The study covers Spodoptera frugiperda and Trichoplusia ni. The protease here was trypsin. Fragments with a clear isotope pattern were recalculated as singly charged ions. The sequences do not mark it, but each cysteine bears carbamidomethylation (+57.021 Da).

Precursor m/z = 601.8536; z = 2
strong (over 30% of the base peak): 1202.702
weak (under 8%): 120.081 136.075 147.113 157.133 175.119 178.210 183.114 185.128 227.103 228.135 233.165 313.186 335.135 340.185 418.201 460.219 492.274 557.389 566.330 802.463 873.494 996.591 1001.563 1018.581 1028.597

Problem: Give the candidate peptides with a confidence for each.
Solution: ALQAFDLLRR (0.99)

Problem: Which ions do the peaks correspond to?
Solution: 120.081 is immonium F, 157.133 is a2, 175.119 is y1, 185.128 is b2, 313.186 is b3, 557.389 is y4, 566.330 is y9++, 802.463 is y6-NH3, 873.494 is y7-NH3, 1001.563 is y8-NH3, 1018.581 is y8, 1028.597 is b9, 1202.702 is p

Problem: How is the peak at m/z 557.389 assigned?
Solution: m/z 557.389 corresponds to y4, i.e. the last 4 residues (LLRR), charge 1+.